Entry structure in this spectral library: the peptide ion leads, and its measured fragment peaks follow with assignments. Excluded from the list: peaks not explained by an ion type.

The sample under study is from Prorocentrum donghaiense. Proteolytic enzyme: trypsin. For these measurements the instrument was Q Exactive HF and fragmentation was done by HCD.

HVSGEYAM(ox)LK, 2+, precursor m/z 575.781
1013.49,3 <y9+>
949.50,7 <y9-CH4SO+>
914.43,19 <y8+>
850.43,32 <y8-CH4SO+>
744.33,7 <b7+>
673.29,5 <b6+>
641.33,3 <y5+>
510.23,6 <b5+>
414.27,3 <y4-CH4SO+>
407.23,3 <y3+>
343.23,6 <y3-CH4SO+>
260.20,15 <y2+>
237.13,56 <b2+>
209.14,100 <a2+>
147.11,40 <y1+>
136.08,13 <imm(Y)>
130.09,19 <y1-NH3+>
129.10,65 <y1-H2O+>
110.07,95 <imm(H)>
Confidence: very high

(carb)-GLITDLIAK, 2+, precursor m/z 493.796
773.47,47 <y7+>
755.47,2 <y7-H2O+>
660.39,100 <y6+>
559.34,22 <y5+>
525.26,3 <b5-H2O+>
444.32,20 <y4+>
443.25,34 <internal LITD>
428.25,2 <b4+>
342.20,10 <internal DLI>
331.23,20 <y3+>
330.16,62 <internal ITD>
327.20,9 <b3+>
312.16,4 <internal ITD-H2O>
299.21,10 <a3+>
229.12,4 <internal DL>
227.17,11 <internal LI>
218.15,53 <y2+>
217.08,12 <internal TD>
215.14,11 <internal IT>
215.12,3 <b2+ M+1>
214.12,92 <b2+>
201.12,4 <y2-NH3+>
200.14,8 <y2-H2O+>
199.18,21 <internal LI-CO>
197.13,4 <internal IT-H2O>
187.14,12 <internal IT-CO>
186.12,22 <a2+>
185.13,3 <internal IA>
157.13,2 <internal IA-CO>
147.11,32 <y1+>
130.09,18 <y1-NH3+>
129.10,33 <y1-H2O+>
101.03,8 <b1+>
Confidence: high